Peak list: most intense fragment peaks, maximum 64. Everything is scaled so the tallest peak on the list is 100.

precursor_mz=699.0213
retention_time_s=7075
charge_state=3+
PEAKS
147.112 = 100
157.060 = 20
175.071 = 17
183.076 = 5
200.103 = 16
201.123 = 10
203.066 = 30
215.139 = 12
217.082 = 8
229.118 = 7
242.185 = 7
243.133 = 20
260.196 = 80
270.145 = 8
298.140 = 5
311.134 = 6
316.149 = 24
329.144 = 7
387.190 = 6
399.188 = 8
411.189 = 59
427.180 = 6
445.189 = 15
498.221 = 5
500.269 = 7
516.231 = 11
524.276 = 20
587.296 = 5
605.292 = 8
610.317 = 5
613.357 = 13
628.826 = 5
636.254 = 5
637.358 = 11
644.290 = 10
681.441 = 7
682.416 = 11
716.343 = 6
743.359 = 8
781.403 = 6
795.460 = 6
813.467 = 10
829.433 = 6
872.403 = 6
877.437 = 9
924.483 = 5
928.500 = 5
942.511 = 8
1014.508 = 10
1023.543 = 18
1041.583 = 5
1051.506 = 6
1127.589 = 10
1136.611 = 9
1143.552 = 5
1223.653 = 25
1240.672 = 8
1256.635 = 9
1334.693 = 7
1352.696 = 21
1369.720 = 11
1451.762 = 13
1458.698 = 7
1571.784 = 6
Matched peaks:
147.112: y1 +K
260.196: y2 +L
411.189: y3 +C(triox)
524.276: y4 +L
637.358: y5 +L
1023.543: y8 +KEE
1136.611: y9 +L
1223.653: y10 +S
1352.696: y11 +E
1451.762: y12 +V
203.066: b2 +SD
316.149: b3 +L
445.189: b4 +E
516.231: b5 +A
644.290: b6 +Q
743.359: b7 +V
872.403: b8 +E
1458.698: b13
1571.784: b14 +L
242.185: y2-H2O
877.437: y7-H2O
1334.693: y11-H2O
781.403: y13-H2O++
298.140: b3-H2O
427.180: b4-H2O
498.221: b5-H2O
175.071: a2
200.103: int(AQ)
201.123: int(SL)
215.139: int(LE-CO)
217.082: int(ES)
229.118: int(DL)
243.133: int(LE)
311.134: int(EAQ-H2O)
329.144: int(EAQ)
387.190: int(KEE)
500.269: int(LKEE)
Peptide call: SDLEAQVESLKEELLC(triox)LK - 45% or SDLEAQVESLKEELIC(triox)LK - 45%
Precursor neutral mass: 2094.042 Da

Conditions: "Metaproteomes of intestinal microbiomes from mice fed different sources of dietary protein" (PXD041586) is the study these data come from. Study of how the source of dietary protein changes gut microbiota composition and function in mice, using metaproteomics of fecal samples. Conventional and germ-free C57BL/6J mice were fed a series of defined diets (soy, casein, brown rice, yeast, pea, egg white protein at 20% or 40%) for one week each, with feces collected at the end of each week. Recorded for this sample: strain: C57BL/6J; material: feces; treatment: 20% casein protein diet. Proteolytic enzyme: trypsin. The mass spectrometer used was Q Exactive HF, with HCD as the fragmentation method.